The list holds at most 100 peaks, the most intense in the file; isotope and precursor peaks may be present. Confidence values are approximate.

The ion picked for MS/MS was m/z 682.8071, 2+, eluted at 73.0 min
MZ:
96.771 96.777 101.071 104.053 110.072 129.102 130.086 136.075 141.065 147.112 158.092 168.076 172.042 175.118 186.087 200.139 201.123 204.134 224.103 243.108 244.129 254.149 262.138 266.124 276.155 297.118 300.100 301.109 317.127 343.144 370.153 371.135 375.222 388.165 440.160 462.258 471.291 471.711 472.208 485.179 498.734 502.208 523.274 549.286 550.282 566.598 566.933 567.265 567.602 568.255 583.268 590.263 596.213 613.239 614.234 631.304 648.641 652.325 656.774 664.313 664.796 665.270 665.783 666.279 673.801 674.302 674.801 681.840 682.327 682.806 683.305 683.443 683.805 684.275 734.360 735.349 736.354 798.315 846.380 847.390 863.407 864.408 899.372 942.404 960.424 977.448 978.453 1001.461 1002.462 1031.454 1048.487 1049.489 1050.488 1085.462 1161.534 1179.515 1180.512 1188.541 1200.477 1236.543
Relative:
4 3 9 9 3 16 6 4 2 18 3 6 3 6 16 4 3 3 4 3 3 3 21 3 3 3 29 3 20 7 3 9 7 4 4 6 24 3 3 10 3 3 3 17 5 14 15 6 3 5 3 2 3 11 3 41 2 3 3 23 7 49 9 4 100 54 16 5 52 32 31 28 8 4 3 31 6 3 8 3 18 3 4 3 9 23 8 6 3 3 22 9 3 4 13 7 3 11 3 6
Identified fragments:
673.80 prec-18^2
674.30 prec-18^2 13C
682.81 prec^2
735.35 y7
683.31 prec^2 13C
300.10 b3-17
664.31 y6
977.45 y9
1048.49 y10
262.14 y2
317.13 b3
147.11 y1
863.41 y8
549.29 y5
129.10 y1-18
674.80 prec-18^2 13C2
186.09 b2
613.24 b6-17
485.18 b5-17
371.14 b4-17
104.05 M immonium
1049.49 y10 13C
101.07 a1
960.42 y9-17
846.38 y8-17
978.45 y9 13C
683.81 prec^2 13C2
375.22 y3
1179.52 y11
168.08 b2-18
736.35 y7 13C
462.26 y4
130.09 y1-17
1236.54 y12
388.17 b4
1085.46 b11-18
158.09 a2
243.11 int. NQ
502.21 b5
1050.49 y10 13C2
864.41 y8 13C
370.15 b4-18
201.12 int. SI
1200.48 b12-18
798.32 b8-18
847.39 y8-17 13C
1180.51 y11 13C
244.13 y2-18
1031.45 y10-17
590.26 y11^2
Match: QGMANQAN(deam)SSIDK (99%)
Modifications: deamidation on N8
Chemical formula: C53H89N17O23S
Monoisotopic mass: 1363.6038 Da
Precursor error: -3.0 ppm
Explained intensity: 62%
Cleavages seen: 12 of 12
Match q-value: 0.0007

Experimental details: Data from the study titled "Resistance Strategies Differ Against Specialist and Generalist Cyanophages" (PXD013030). Sample details: organism: Synechococcus; treatment: cyanophage infection. The sample was digested using trypsin. Instrument: Q Exactive; fragmentation: HCD.